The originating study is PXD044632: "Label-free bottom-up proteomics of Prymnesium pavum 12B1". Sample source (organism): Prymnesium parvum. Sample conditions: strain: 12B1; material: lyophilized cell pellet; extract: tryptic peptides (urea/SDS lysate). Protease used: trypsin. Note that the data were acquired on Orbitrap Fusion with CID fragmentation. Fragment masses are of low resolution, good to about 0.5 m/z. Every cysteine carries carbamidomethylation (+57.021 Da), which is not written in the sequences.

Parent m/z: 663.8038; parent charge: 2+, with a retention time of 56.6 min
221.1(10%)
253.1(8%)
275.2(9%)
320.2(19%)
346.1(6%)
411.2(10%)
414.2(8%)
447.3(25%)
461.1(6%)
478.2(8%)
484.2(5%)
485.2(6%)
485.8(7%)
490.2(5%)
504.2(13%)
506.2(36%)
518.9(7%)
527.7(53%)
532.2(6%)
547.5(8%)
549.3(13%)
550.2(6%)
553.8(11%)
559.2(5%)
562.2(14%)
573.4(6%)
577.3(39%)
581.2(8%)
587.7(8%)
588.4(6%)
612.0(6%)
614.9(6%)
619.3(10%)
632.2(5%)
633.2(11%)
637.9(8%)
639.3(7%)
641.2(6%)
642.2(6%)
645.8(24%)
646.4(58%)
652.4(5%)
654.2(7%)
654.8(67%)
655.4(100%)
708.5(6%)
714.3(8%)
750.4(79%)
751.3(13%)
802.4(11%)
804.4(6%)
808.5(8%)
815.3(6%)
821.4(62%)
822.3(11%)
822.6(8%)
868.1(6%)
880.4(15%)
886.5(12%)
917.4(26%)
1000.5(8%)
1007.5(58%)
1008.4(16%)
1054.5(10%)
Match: YGVWASTDTGNR 0.99
Modified residues: none | Molecular formula: C57H83N17O20 | Theoretical neutral mass: 1325.6000 Da | Bonds covered: 7 of 11 | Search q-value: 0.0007 | Neutral mass: 1325.593 Da | Order taken from the database: Y1-G2, S6-T7, G10-R12
Annotation: y3 (346.1), y4 (447.3), y5 (562.2), y7 (750.4), y8 (821.4), y8(2+) (411.2), y9 (1007.5), y9(2+) (504.2), y10(2+) (553.8), b2 (221.1), b3 (320.2), b4 (506.2), b5 (577.3), b8 (880.4), y8-NH3 (804.4), b5-H2O (559.2), b6-H2O (646.4), a4 (478.2), a5 (549.3), prec-H2O(2+) (654.8), y7 13C (751.3), y8 13C (822.3), y9 13C (1008.4)